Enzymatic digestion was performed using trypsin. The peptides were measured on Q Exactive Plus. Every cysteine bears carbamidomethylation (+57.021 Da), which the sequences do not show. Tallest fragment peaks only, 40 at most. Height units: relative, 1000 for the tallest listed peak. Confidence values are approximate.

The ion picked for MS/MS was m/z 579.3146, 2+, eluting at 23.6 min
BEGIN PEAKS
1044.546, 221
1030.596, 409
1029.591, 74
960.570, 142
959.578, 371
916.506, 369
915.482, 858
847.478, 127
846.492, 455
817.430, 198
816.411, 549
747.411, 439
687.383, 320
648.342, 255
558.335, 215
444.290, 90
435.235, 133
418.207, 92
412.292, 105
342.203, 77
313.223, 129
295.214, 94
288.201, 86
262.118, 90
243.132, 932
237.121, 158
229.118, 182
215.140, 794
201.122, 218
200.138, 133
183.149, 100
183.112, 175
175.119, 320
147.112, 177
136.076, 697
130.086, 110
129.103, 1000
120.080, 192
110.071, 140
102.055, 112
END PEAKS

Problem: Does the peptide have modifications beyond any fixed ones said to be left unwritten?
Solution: None.

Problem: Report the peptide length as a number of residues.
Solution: Length: 10 residues.

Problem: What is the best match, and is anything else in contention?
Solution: {"IEVEENGVLR": "99%"}

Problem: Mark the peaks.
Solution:
175.119: y1
288.201: y2
444.290: y4
558.335: y5
687.383: y6
816.411: y7
915.482: y8
1044.546: y9
243.132: b2
342.203: b3
215.140: a2
102.055: immonium E

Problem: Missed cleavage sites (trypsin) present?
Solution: No, none.